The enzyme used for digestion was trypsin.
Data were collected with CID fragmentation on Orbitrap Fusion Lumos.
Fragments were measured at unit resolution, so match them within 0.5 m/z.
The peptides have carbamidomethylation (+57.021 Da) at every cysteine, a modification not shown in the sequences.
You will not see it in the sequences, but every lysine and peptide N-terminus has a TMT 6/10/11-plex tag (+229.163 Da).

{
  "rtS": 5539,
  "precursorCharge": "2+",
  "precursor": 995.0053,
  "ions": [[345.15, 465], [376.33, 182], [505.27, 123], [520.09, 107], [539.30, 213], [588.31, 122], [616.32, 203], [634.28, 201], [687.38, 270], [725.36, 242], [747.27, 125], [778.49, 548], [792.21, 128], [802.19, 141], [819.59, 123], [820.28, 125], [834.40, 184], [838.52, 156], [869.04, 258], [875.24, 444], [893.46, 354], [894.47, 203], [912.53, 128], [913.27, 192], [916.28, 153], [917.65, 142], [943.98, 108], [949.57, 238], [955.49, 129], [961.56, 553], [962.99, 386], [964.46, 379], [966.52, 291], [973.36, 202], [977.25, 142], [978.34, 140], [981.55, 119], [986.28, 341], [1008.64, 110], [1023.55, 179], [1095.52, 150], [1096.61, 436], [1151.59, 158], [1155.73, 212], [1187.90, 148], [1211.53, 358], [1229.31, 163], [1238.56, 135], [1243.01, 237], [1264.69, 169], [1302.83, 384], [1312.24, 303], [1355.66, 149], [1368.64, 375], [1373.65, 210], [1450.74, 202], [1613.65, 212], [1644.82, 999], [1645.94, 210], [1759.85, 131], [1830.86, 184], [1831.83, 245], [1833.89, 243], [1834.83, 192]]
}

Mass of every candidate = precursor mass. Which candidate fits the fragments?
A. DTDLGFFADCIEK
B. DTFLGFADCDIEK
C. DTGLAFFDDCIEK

DTGLAFFDDCIEK, choice C. The matched b and y ions number 10 for A, 9 for B and 17 for C.

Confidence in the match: confident
Assignments: 345.15 -> b1+ | 376.33 -> y1+ | 505.27 -> y2+ | 588.31 -> a4+ | 616.32 -> b4+ | 687.38 -> b5+ | 778.49 -> y4+ | 834.40 -> b6+ | 893.46 -> y5+ | 894.47 -> y5+ isotope | 981.55 -> b7+ | 986.28 -> precursor-H2O++ | 1008.64 -> y6+ | 1096.61 -> b8+ | 1155.73 -> y7+ | 1211.53 -> b9+ | 1302.83 -> y8+ | 1355.66 -> y9-H2O+ | 1373.65 -> y9+ | 1613.65 -> b12+ | 1644.82 -> y12+ | 1645.94 -> y12+ isotope